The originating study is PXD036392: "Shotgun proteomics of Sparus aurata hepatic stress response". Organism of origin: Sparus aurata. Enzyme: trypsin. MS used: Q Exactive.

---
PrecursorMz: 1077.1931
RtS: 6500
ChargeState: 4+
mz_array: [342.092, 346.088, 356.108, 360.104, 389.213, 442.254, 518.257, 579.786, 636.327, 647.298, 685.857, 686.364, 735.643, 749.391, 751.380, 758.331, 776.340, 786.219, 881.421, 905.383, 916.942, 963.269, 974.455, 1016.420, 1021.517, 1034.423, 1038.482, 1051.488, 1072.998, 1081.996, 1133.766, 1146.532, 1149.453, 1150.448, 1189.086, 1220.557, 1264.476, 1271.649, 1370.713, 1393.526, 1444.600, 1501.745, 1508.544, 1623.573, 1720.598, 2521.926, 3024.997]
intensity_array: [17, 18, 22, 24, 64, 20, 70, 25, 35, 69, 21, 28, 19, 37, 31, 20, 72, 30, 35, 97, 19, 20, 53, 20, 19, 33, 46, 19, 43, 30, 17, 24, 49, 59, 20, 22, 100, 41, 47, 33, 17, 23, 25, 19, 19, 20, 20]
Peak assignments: int. EDD-H2O = 342.092 | int. DDD = 346.088 | int. EDD = 360.104 | y3+ = 389.213 | y4+ = 518.257 | b12++ = 579.786 | b13++ = 636.327 | y5+ = 647.298 | b14++ = 685.857 | b14++ M+1 = 686.364 | b8+ = 749.391 | b15++ = 751.380 | y6-H2O+ = 758.331 | y6+ = 776.340 | b17++ = 881.421 | y7+ = 905.383 | b18++ = 916.942 | b19++ = 974.455 | y8-H2O+ = 1016.420 | y8+ = 1034.423 | b20++ = 1038.482 | b21-H2O++ = 1072.998 | b21++ = 1081.996 | b22-H2O++ = 1146.532 | y9+ = 1149.453 | y9+ M+1 = 1150.448 | y10+ = 1264.476 | b13+ = 1271.649 | b14+ = 1370.713 | y11+ = 1393.526 | b15+ = 1501.745 | y12+ = 1508.544 | y13+ = 1623.573 | y14-H2O+ = 1720.598
Candidates, best first:
#1 SGSGPIHISGQHLVMMEADQSFEEDDDEDDEEEEEDVR: 0.99
Modified residues: none
Formula: C174H261N47O77S2
Error: +0.9 ppm
Bonds covered: 21 of 37
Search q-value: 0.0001
Neutral mass: 4304.743 Da